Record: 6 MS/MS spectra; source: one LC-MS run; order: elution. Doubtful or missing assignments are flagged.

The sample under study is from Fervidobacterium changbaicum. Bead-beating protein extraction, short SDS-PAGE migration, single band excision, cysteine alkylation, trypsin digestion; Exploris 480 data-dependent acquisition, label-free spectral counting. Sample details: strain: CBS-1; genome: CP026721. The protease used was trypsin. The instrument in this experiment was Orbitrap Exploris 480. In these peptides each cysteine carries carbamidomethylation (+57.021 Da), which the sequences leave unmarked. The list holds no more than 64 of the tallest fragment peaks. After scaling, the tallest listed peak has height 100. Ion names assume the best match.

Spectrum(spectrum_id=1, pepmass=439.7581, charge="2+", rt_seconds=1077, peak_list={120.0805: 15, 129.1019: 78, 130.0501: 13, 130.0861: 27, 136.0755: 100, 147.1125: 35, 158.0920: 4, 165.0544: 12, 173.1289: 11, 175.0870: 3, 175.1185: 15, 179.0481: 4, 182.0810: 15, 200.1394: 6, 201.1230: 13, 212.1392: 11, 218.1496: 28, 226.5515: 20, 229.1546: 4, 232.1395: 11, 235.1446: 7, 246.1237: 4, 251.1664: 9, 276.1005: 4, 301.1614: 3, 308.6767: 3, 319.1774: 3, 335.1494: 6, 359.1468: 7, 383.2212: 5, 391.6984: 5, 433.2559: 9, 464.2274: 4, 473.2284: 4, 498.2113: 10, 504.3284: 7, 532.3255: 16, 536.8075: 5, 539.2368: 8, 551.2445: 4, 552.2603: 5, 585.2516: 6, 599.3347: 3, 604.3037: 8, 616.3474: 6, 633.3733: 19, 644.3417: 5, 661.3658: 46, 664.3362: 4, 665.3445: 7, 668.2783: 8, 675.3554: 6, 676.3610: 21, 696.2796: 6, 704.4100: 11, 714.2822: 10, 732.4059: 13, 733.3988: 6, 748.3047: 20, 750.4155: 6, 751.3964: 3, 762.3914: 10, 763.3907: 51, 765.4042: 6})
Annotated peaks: 147.1125: y1 | 218.1496: y2 | 433.2559: b3 | 532.3255: b4 | 661.3658: b5 | 732.4059: b6 | 129.1019: y1-18 | 130.0861: y1-17 | 200.1394: y2-18 | 201.1230: y2-17 | 644.3417: b5-17 | 504.3284: a4 | 633.3733: a5 | 704.4100: a6 | 136.0755: Imm-Y
Best match: RLYVEAK (confidence 90%)
Chemical formula: C40H67N11O11
Calculated monoisotopic mass: 877.5022 Da
Precursor mass error: -0.6 ppm
Intensity explained: 49%
Bonds covered: 4 of 6
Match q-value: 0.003
From protein: Isoleucine--tRNA ligase (ileS, A0ABX5QSI5)
Cleavage: one end was not made by the enzyme

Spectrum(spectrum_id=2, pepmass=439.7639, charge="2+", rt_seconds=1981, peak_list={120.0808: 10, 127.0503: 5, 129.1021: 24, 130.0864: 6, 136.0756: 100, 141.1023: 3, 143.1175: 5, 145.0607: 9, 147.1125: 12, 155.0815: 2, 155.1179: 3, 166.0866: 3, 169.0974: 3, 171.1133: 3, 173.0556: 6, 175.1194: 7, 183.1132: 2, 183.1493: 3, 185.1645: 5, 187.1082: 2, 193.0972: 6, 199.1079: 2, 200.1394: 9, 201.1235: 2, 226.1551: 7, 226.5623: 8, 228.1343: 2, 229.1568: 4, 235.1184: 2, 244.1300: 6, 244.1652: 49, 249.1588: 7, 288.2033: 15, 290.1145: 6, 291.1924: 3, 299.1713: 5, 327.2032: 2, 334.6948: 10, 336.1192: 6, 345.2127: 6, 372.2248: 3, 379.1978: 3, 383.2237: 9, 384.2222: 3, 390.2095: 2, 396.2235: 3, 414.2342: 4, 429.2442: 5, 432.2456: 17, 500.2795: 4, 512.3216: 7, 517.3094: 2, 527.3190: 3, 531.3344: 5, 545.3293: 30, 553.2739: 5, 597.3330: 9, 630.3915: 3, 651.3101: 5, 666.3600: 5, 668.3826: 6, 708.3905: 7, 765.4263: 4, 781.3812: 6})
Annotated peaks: 175.1194: y1 | 288.2033: y2 | 531.3344: y4 | 668.3826: y5 | 334.6948: y5^2 | 765.4263: y6 | 383.2237: y6^2 | 183.1493: a2
Best match: LPHKDLR (confidence 60%)

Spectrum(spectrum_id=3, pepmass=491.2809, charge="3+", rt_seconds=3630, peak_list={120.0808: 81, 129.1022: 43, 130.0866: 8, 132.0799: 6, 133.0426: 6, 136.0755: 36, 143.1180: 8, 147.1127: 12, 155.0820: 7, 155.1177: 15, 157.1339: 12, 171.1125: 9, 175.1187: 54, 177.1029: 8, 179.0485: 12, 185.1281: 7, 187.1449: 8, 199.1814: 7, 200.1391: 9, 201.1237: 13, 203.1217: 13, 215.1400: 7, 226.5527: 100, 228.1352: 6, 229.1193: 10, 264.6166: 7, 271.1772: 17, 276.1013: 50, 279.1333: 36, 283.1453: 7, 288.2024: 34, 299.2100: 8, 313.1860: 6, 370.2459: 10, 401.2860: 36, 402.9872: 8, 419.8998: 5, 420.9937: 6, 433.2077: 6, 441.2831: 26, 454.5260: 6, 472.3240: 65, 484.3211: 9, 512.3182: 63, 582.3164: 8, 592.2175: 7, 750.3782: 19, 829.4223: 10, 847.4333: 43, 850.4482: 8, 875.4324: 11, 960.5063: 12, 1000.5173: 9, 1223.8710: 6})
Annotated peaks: 175.1187: y1 | 288.2024: y2 | 401.2860: y3 | 472.3240: y4 | 847.4333: y7 | 960.5063: y8 | 200.1391: b2 | 299.2100: b3 | 370.2459: b4 | 441.2831: b5 | 512.3182: b6 | 1000.5173: b10 | 271.1772: y2-17 | 829.4223: y7-18 | 484.3211: a6 | 143.1180: internal AV-28 | 157.1339: internal AI-28 | 171.1125: internal AV | 185.1281: internal AI | 313.1860: internal AVAA | 136.0755: Imm-Y
Best match: KAVAAAIN[Ammonia-loss]YDALIR (confidence 70%)

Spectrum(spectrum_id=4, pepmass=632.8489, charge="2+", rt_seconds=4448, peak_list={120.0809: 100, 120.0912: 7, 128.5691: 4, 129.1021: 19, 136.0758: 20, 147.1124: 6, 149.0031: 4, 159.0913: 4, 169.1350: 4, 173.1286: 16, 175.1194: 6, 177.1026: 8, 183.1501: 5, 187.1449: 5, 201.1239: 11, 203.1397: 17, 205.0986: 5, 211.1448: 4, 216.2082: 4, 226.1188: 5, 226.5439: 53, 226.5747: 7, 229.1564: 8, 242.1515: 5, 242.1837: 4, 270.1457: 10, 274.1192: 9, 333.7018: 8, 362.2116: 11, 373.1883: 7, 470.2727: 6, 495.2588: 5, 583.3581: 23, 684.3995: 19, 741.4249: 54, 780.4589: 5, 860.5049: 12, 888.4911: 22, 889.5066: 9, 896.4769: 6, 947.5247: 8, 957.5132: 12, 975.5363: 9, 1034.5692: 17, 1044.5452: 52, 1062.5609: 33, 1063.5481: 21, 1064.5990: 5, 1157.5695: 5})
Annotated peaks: 203.1397: y2 | 470.2727: b4 | 583.3581: b5 | 684.3995: b6 | 741.4249: b7 | 888.4911: b8 | 975.5363: b9 | 1062.5609: b10 | 333.7018: b6-18^2 | 362.2116: b7-18^2 | 957.5132: b9-18 | 1044.5452: b10-18 | 860.5049: a8 | 1034.5692: a10 | 173.1286: internal SL-28 | 177.1026: internal GF-28 | 201.1239: internal SL | 205.0986: internal GF | 120.0809: Imm-F
Best match: RIEAITGFSSLA (confidence 99%)
Chemical formula: C56H93N15O18
Calculated monoisotopic mass: 1263.6823 Da
Precursor mass error: +0.7 ppm
Intensity explained: 62%
Bonds covered: 7 of 11
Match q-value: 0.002
From protein: Alanine--tRNA ligase (alaS, A0AAE5XBR6)
Cleavage: one end was not made by the enzyme

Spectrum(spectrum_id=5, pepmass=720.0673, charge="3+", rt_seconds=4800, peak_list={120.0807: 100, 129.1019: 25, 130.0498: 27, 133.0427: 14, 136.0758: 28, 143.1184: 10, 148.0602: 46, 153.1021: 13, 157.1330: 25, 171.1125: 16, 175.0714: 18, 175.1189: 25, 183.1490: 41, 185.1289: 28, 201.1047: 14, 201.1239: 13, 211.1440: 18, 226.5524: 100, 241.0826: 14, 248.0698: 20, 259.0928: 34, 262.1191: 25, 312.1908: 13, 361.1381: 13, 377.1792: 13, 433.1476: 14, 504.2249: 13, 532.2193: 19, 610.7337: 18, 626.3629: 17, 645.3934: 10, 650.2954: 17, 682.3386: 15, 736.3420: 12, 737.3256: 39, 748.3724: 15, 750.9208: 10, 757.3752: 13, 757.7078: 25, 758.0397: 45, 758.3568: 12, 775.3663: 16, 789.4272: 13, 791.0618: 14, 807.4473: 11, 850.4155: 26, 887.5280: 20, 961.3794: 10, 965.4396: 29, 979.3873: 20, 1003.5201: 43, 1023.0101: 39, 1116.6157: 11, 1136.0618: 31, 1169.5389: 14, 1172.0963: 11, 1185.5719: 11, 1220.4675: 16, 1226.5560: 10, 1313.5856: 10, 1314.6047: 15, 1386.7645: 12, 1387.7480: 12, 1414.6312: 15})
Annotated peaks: 645.3934: y6 | 887.5280: y8 | 1386.7645: y13 | 807.4473: y15^2 | 185.1289: b2 | 129.1019: y1-18 | 201.1239: y2-17 | 157.1330: a2 | 120.0807: Imm-F
Best match: IAFNVNLGTNNIEIADKIAK (confidence 75%)

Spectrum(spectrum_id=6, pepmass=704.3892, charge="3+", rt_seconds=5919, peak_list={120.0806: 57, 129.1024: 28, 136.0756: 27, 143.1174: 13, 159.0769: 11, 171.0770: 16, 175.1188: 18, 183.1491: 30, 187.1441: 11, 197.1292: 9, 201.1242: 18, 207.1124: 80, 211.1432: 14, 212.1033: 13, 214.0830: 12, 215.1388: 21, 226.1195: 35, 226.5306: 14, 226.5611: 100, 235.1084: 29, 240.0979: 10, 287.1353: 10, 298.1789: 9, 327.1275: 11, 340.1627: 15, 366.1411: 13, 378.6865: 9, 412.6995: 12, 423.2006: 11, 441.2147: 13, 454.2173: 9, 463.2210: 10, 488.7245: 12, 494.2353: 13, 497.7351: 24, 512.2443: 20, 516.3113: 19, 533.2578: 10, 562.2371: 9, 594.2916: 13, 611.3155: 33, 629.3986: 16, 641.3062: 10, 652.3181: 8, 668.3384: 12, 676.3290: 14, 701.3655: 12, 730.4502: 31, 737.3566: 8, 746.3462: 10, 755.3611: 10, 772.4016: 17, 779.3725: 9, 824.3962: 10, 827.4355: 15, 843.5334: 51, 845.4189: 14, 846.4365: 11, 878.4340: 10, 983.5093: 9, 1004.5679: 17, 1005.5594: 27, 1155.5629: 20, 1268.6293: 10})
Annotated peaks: 175.1188: y1 | 516.3113: y4 | 629.3986: y5 | 730.4502: y6 | 843.5334: y7 | 701.3655: b5 | 772.4016: b6 | 1268.6293: b11 | 287.1353: y2-17 | 327.1275: internal PDN | 120.0806: Imm-F | 136.0756: Imm-Y
Best match: KYYFVAPDNGILTLVLER (confidence 90%)
Chemical formula: C100H155N23O27
Calculated monoisotopic mass: 2110.1463 Da
Precursor mass error: -0.2 ppm
Intensity explained: 24%
Bonds covered: 7 of 17
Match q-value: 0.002
From protein: Adenosyl-chloride synthase (CBS1_01170, A0ABX5QPW5)
Cleavage: one end was not made by the enzyme